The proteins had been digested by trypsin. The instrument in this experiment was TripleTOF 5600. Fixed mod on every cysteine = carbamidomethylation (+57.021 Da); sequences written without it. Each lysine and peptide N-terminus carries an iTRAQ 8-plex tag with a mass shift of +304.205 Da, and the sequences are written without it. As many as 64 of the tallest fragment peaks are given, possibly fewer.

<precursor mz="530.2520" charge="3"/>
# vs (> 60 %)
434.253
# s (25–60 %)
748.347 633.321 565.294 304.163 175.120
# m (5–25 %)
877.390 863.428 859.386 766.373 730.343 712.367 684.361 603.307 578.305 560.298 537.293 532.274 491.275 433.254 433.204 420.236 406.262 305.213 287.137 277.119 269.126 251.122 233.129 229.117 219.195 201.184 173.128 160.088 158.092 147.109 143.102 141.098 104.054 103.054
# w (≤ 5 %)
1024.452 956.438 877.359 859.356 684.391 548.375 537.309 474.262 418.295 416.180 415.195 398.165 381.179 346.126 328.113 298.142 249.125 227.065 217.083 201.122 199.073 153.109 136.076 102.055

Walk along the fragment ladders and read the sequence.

The precursor at m/z 530.2520 with charge 3+ has a neutral mass of 1587.734 Da.

The y ladder begins at 19.018 (water plus a proton) and is read from the C-terminus:
y1 175.120: +156.102 = R
y2 304.163: +129.043 = E
y3 433.204: +129.041 = E
y4 532.274: +99.070 = V
y5 633.321: +101.047 = T
y6 748.347: +115.026 = D
y7 877.390: +129.043 = E
y8 1024.452: +147.062 = F
Last y ion to whole peptide (MH+): 564.29 = a gap that may be E + M, after taking off the terminal +304.21 (this step gives no order)

In the b series, reading runs from the N-terminus and begins at a proton (1.007):
b1 434.253: +433.246 = E with the terminal +304.21
b2 565.294: +131.041 = M
b3 712.367: +147.073 = F
b5 956.438: +244.071 = a gap that may be D + E, or M(+15.99) + P (this step gives no order)

Spectrum assigned to EMFEDTVEER (calc. 1587.739 Da).

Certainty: 0.99
Interpreted peaks: 102.06: E immonium, 104.05: M immonium, 158.09: y1-NH3, 173.13: int(TV-CO), 175.12: y1, 199.07: int(DT-H2O), 201.12: int(TV), 217.08: int(DT), 229.12: int(VE), 249.13: int(FE-CO), 277.12: int(FE), 287.14: y2-NH3, 304.16: y2, 305.21: intact tag, 328.11: int(EDT-H2O), 346.13: int(EDT), 406.26: a1, 415.20: y3-H2O, 416.18: y3-NH3, 433.20: y3, 434.25: b1, 532.27: y4, 537.29: a2, 565.29: b2, 633.32: y5, 684.36: a3, 712.37: b3, 730.34: y6-H2O, 748.35: y6, 859.39: y7-H2O, 877.39: y7, 956.44: b5, 1024.45: y8